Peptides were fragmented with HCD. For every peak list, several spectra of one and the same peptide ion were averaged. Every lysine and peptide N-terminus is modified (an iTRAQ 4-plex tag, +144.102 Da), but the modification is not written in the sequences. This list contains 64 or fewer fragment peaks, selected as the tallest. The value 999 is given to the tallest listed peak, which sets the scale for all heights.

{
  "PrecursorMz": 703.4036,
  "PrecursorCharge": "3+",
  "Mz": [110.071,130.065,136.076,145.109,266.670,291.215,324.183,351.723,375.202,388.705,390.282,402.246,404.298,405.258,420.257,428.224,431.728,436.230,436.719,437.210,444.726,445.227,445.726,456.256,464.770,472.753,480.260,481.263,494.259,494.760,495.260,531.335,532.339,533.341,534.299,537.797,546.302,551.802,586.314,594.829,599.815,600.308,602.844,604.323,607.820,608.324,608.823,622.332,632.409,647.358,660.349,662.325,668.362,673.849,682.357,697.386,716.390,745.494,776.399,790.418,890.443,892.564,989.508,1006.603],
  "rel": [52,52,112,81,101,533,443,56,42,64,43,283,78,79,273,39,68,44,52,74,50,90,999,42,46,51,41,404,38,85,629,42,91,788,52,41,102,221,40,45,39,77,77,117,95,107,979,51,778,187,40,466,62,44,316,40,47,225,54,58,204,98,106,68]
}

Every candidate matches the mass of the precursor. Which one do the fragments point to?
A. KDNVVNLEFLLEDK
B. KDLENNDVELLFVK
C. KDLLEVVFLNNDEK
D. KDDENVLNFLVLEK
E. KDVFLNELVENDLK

KDDENVLNFLVLEK, labeled D. Number of matched b and y ions: 4 for A, 6 for B, 4 for C, 19 for D and 4 for E.

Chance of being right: 0.99
Marked peaks: 445.726 = b5²⁺; 608.823 = b8²⁺; 533.341 = y3; 632.409 = y4; 495.260 = b6²⁺; 291.215 = y1; 324.183 = b3²⁺; 682.357 = b9²⁺; 402.246 = y2-H2O; 420.257 = y2; 745.494 = y5; 551.802 = b7²⁺; 890.443 = b5; 647.358 = b3; 989.508 = b6; 266.670 = b2²⁺; 892.564 = y6; 145.109 = intact tag; 600.308 = b8-NH3²⁺; 437.210 = b5-NH3²⁺; 1006.603 = y7; 388.705 = b4²⁺; 776.399 = b4; 436.719 = b5-H2O²⁺; 673.849 = b9-NH3²⁺; 375.202 = internal LNF; 599.815 = b8-H2O²⁺